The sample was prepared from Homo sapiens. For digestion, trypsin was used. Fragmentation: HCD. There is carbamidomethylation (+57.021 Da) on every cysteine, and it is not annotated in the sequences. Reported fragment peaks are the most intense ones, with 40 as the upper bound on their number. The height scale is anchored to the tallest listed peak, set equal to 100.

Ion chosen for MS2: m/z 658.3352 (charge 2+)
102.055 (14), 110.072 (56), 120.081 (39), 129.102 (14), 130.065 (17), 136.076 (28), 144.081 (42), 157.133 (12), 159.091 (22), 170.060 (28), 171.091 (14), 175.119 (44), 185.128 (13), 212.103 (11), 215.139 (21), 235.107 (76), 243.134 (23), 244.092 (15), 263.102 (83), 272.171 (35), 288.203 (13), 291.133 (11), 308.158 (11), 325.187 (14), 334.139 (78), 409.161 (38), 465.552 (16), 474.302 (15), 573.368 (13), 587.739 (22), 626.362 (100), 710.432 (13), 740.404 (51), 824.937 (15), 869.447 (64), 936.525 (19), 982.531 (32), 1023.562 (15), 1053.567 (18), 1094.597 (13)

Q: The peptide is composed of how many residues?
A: 12 residues in total.

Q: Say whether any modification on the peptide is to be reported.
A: Yes. What should be reported: deamidation on Q5.

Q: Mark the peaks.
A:
- 175.12: y_1 +R
- 272.17: y_2 +P
- 626.36: y_6
- 740.40: y_7 +N
- 869.45: y_8 +Q[Deamidated]
- 982.53: y_9 +L
- 1053.57: y_10 +A
- 263.10: b_2 +DF
- 334.14: b_3 +A
- 235.11: a_2
- 157.13: int(AL-CO)
- 185.13: int(AL)
- 212.10: int(NP)
- 215.14: int(LQ[Deamidated]-CO)
- 243.13: int(LQ[Deamidated])
- 244.09: int(Q[Deamidated]N)
- 120.08: imm F

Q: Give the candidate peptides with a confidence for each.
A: DFALQ[Deamidated]NPSAVPR
Confidence: almost certain

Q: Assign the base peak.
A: For m/z 626.362, the assignment is y_6: the last 6 residues (PSAVPR), charge 1+.

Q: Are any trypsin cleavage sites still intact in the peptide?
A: Count: 0.